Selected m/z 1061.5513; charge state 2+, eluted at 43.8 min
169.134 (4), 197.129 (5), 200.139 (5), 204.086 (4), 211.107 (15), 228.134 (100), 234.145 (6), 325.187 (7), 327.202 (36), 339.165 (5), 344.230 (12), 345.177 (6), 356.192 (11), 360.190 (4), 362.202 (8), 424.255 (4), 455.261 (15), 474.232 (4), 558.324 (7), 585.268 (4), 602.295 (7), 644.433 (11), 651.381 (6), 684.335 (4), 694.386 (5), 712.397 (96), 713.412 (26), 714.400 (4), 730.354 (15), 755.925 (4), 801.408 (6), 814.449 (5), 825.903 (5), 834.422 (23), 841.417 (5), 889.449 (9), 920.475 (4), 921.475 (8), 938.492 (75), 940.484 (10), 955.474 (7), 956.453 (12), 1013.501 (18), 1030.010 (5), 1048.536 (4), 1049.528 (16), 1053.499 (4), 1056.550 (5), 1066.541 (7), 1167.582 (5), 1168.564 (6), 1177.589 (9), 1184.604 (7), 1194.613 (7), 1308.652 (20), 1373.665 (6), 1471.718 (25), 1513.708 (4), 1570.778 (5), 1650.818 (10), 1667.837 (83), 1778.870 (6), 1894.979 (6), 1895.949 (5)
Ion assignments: y2 +SK 234.145 | y3 +Q 362.202 | y5 +PV 558.324 | y7 +PG 712.397 | y9 +PE 938.492 | y10 +Q 1066.541 | y11 +Q 1194.613 | y12 +N 1308.652 | y13 +Y 1471.718 | y14 +V 1570.778 | y15 +P 1667.837 | y15 2+ 834.422 | b2 +VQ 228.134 | b3 +V 327.202 | b4 +Q 455.261 | b6 +PV 651.381 | b7 +Y 814.449 | b9 +NQ 1056.550 | b10 +Q 1184.604 | y3-NH3 345.177 | y7-H2O 694.386 | y9-H2O 920.475 | y9-NH3 921.475 | y10-H2O 1048.536 | y10-NH3 1049.528 | y11-NH3 1177.589 | y15-NH3 1650.818 | y15-NH3 2+ 825.903 | y16-NH3 1778.870 | y16-H2O 2+ 889.449 | b2-NH3 211.107 | b10-NH3 1167.582 | a2 200.139 | int(PV-CO) 169.134 | int(PV) 197.129 | int(VQP) 325.187 | int(QVQ) 356.192 | int(PVY) 360.190 | int(VQPV) 424.255 | int(PVYN) 474.232 | int(PVYNQ) 602.295 | int(PVYNQQ) 730.354
Best hit: VQVQPVYNQQPEPGPVQSK, high
Precursor mass error: +1.2 ppm
Bonds covered: 13 of 18
Order taken from the database: V1-Q2, P11-E12, P13-G14, P15-V16, S18-K19

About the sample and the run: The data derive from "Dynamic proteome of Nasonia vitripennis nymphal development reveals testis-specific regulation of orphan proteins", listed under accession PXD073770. The sample was taken from Nasonia vitripennis. Digested with trypsin. Which instrument? Q Exactive HF.